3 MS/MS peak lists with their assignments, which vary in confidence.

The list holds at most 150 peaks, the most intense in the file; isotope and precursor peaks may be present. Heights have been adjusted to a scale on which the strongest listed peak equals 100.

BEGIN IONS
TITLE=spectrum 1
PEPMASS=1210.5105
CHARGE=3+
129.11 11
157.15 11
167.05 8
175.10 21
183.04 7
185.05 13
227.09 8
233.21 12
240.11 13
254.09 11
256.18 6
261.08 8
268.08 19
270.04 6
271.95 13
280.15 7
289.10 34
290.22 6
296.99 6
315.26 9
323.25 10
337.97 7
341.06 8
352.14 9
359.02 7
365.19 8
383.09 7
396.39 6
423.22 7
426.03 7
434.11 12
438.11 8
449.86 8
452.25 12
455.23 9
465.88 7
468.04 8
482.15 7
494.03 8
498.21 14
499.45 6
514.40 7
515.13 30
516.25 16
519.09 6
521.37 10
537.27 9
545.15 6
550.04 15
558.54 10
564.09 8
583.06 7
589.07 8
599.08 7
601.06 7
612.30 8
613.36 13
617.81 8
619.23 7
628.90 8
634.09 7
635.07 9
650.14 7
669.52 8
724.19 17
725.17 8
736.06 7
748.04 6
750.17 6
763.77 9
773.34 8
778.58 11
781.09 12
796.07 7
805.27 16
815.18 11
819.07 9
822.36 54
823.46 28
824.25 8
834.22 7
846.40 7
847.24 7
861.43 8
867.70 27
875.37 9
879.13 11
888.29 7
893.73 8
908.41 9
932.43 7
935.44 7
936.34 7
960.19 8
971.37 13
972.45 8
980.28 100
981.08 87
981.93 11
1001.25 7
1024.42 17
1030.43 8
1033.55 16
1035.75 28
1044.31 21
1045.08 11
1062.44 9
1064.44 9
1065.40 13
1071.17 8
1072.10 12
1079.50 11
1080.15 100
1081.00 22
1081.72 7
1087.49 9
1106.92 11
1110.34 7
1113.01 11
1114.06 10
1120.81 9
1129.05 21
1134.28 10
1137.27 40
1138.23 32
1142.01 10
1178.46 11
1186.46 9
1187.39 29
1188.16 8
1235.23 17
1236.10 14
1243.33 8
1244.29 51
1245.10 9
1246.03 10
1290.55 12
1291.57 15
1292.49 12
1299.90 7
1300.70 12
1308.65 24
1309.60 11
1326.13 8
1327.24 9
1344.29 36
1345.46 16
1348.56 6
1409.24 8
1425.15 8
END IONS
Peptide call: SPS(+79.97)S(+79.97)ES(+79.97)EAENVDAQPQSTVRPEEIPPIPENR, 75%; or S(+79.97)PSS(+79.97)ES(+79.97)EAENVDAQPQSTVRPEEIPPIPENR, 25%
The doubt is over which residue is modified.
What each peak is, assuming the first:
167.05,b(2)-18
175.10,y(1)
185.05,b(2)
254.09,b(3)-98
289.10,y(2)
352.14,b(3)
498.21,y(4)-17
515.13,y(4)
519.09,b(4)
550.04,b(5)-98
815.18,b(6)
822.36,y(7)
823.46,y(7) M+1
867.70,y(15)^2
935.44,y(8)
980.28,y(17)^2
1044.31,y(18)^2
1064.44,y(9)
1079.50,y(19)^2
1137.27,y(20)^2
1186.46,y(21)^2
1290.55,y(11)

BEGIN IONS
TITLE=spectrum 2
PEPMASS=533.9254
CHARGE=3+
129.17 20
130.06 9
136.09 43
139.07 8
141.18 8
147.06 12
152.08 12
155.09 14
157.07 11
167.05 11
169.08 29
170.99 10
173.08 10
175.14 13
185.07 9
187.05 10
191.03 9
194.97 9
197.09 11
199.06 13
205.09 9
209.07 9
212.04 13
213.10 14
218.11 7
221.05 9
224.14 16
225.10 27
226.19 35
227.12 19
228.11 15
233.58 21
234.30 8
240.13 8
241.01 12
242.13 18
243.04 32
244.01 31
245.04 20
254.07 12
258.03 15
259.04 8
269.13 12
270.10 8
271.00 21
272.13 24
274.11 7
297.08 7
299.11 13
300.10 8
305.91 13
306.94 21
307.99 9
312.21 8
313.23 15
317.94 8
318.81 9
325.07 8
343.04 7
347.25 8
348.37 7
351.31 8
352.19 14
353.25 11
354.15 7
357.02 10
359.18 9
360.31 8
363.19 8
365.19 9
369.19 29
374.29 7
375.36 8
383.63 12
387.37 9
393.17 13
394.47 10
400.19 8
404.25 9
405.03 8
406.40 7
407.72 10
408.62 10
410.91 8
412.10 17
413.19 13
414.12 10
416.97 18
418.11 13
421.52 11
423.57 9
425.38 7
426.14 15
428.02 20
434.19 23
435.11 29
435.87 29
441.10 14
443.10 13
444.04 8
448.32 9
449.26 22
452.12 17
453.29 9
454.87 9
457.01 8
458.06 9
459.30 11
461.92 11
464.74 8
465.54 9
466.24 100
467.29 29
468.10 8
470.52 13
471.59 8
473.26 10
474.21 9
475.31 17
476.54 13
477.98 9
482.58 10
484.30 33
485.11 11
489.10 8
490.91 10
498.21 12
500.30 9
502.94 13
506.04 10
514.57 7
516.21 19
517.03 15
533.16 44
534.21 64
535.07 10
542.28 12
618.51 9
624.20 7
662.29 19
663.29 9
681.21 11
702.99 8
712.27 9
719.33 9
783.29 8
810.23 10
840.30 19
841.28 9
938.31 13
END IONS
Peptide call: RSS(+79.97)VNGEAGPVPPPR, 65%; or RS(+79.97)SVNGEAGPVPPPR, 30%
The doubt is over which residue is modified.
What each peak is, assuming the first:
157.07,y(1)-18 or b(3)-98^2
175.14,y(1)
226.19,b(2)-18
272.13,y(2)
369.19,y(3)
441.10,b(8)^2
466.24,y(4)
467.29,y(4) M+1
624.20,b(5)
662.29,y(6)
663.29,y(6) M+1
681.21,b(6)
719.33,y(7)
810.23,b(7)
938.31,b(9)

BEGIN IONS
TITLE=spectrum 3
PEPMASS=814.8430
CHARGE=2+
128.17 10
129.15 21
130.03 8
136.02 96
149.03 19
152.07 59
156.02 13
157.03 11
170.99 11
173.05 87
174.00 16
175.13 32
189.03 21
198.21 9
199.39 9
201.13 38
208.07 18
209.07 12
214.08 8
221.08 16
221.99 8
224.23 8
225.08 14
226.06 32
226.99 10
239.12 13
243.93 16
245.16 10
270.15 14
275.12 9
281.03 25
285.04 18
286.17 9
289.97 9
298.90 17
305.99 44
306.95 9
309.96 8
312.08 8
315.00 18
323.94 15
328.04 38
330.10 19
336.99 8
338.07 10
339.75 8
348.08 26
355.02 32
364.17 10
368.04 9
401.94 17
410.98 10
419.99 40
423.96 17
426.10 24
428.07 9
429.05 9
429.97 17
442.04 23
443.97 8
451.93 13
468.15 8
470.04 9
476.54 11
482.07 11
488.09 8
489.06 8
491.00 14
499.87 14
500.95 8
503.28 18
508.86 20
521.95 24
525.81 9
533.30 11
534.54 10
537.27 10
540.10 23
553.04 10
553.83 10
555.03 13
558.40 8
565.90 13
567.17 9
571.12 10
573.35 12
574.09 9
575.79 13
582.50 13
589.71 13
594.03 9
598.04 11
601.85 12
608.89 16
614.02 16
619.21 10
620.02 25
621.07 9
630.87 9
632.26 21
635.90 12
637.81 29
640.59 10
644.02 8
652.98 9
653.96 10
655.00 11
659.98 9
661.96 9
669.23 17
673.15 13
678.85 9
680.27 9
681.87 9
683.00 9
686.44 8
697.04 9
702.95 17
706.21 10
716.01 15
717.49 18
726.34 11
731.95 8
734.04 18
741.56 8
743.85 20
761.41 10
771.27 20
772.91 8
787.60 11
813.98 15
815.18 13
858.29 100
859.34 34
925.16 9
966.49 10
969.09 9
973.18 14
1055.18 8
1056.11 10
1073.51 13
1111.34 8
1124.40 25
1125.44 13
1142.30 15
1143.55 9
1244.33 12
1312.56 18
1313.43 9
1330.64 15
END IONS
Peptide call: TVS(+79.97)TSSQPEENVDR, 50%; or TVSTS(+79.97)SQPEENVDR, 35%; or TVST(+79.97)SSQPEENVDR, 10%
The doubt is over which residue is modified.
What each peak is, assuming the first:
173.05,a(2)
175.13,y(1)
201.13,b(2)
270.15,b(3)-98
289.97,y(2)
368.04,b(3)
503.28,y(4)
632.26,y(5)
761.41,y(6)
771.27,b(7)
858.29,y(7)
859.34,y(7) M+1
1073.51,y(9)
1330.64,y(12)-98

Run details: In terms of species, the sample is from Mus musculus. The study asks how the cytoskeletal protein betaIV-spectrin regulates sprouting angiogenesis and VEGF receptor 2 signaling. Proteomes and phosphoproteomes of control and betaIV-spectrin knockdown (shRNA) mouse embryonic endothelial cells were compared by label-free LC-MS/MS. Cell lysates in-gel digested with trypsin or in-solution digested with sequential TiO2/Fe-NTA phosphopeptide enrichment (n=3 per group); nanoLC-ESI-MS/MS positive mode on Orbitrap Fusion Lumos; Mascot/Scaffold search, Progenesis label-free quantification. The sample: material: endothelial cells; extract: phosphopeptide enrichment, TiO2. Instrument of acquisition: Orbitrap Fusion Lumos. Expect fragment mass errors of up to 0.5 m/z.